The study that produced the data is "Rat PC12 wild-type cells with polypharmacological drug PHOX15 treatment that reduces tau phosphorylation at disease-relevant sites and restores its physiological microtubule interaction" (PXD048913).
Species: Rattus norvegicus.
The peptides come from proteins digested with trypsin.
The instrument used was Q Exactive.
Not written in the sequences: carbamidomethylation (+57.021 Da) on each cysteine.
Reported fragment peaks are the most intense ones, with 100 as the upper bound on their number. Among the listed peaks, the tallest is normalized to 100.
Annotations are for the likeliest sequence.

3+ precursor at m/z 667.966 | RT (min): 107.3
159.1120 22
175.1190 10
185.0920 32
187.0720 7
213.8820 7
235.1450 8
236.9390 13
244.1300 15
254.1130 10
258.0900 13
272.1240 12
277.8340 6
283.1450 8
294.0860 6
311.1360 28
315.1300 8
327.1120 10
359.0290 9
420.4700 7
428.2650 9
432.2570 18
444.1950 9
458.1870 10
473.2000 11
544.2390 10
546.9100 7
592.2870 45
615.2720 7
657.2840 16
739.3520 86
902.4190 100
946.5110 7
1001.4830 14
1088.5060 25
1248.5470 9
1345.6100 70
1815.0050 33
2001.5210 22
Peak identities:
- 175.1190: y1
- 432.2570: y4
- 592.2870: y5
- 739.3520: y6
- 902.4190: y7
- 1001.4830: y8
- 1248.5470: y10
- 1345.6100: y11
- 185.0920: b2
- 272.1240: b3
- 458.1870: b5
- 657.2840: b7
- 254.1130: b3-H2O
- 311.1360: b4-H2O
- 244.1300: a3
- 187.0720: int. GE
- 258.0900: int. PC
- 315.1300: int. GEQ
Candidate sequences:
- (+42.01)-AASGEQAPCSVYFCGSIR, confident
PTMs: acetylation on the N-terminus; Formula: C84H128N24O29S2; Explained intensity: 68%; Bond coverage: 11 of 17; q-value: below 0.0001; Species: Rattus norvegicus; Observed mass: 2000.876 Da; Order not fixed by the main ion series: A1-A2, G4-E5, Q6-A7, C9-S10, G15-I17